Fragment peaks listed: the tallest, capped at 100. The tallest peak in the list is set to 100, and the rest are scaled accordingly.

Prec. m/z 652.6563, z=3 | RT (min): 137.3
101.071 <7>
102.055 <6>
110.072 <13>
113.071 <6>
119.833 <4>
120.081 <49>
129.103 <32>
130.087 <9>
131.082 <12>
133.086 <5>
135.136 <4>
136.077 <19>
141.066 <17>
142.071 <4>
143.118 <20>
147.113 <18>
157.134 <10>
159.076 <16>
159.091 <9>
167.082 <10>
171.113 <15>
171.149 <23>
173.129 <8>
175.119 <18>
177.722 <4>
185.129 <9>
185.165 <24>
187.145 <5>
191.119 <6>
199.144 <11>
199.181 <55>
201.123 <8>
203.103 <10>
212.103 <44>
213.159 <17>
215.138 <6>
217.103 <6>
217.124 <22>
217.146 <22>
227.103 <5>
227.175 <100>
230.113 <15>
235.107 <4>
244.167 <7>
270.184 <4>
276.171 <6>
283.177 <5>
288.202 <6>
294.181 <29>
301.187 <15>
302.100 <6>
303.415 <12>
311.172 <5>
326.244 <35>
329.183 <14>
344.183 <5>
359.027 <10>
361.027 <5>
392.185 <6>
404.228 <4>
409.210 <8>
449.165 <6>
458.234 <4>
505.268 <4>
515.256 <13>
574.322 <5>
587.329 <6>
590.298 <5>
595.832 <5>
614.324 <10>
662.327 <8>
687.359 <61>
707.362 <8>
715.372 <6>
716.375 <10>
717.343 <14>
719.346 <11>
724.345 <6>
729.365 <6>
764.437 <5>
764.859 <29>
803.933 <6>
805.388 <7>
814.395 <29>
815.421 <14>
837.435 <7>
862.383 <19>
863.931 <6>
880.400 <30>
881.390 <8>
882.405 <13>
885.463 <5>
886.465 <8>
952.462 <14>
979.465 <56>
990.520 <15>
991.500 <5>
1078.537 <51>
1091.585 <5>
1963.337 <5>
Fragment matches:
mz,ion
102.055,immonium E
120.081,immonium F
129.103,y1-H2O
130.087,y1-NH3
131.082,a2
141.066,b2-H2O
142.071,b2-H2O iso1
147.113,y1
159.076,b2
212.103,b3-H2O
230.113,b3
270.184,AVV internal
276.171,y2-H2O
294.181,y2
301.187,a4
302.100,N(+0.98)GE internal
311.172,b4-H2O
329.183,b4
392.185,y3-NH3
409.210,y3
449.165,N(+0.98)GEF internal
614.324,y10^2
724.345,y6
764.859,y13^2
805.388,y14-H2O^2
814.395,y14^2
837.435,y7
863.931,y15^2
952.462,y8
Possible sequences: {"GTAVVN(+0.98)GEFKDLSLDDFK": "highly likely, 95%"}
Intensity explained: 30% | Backbone bonds with an ion: 11 of 17 | Source protein: Thioredoxin-dependent peroxide reductase, mitochondrial (PRDX3, P30048) | Protein positions: 74-91

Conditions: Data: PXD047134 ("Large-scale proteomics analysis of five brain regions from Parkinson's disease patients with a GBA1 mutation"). Organism(s): Homo sapiens. Conditions of this sample: material: brain tissue; clinical group: idiopathic Parkinson's disease. The enzyme used for digestion was trypsin. Setup: Q Exactive HF, HCD.